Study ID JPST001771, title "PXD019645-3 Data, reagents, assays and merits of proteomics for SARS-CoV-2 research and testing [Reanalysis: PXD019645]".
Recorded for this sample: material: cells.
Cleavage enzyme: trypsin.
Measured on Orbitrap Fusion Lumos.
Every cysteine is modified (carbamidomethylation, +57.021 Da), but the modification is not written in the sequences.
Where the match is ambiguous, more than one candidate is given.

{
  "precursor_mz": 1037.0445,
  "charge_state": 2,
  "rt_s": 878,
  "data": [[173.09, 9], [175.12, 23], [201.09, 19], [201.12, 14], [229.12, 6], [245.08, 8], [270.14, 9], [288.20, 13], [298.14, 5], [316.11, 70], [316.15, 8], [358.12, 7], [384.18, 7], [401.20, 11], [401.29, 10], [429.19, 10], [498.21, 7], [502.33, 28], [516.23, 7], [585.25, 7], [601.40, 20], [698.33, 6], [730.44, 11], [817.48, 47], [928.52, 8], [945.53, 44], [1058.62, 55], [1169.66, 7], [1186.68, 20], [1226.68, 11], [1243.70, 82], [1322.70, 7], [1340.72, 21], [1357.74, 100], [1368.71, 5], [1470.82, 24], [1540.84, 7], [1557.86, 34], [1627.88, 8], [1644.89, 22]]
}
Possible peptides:
  AEDLSSLNGQLQSEVTLLR [99%]
Modifications: none
Calculated mass: 2072.0750 Da
Precursor error: -0.2 ppm
Backbone bonds with an ion: 17 of 18
Observed mass: 2072.074 Da
Order not fixed by the main ion series: A1-E2
Fragment annotation: a2 = 173.09 | y1 = 175.12 | b2 = 201.09 | internal-LS = 201.12 | internal-DL = 229.12 | internal-ED = 245.08 | y2 = 288.20 | internal-DLS-H2O = 298.14 | b3 = 316.11 | internal-DLS = 316.15 | a4 = 401.20 | y3 = 401.29 | b4 = 429.19 | y4 = 502.33 | b5 = 516.23 | b6-H2O = 585.25 | y5 = 601.40 | b7-H2O = 698.33 | y6 = 730.44 | y7 = 817.48 | y8-NH3 = 928.52 | y8 = 945.53 | y9 = 1058.62 | y10-NH3 = 1169.66 | y10 = 1186.68 | y11-NH3 = 1226.68 | y11 = 1243.70 | y12-NH3 = 1340.72 | y12 = 1357.74 | y13 = 1470.82 | y14-NH3 = 1540.84 | y14 = 1557.86 | y15 = 1644.89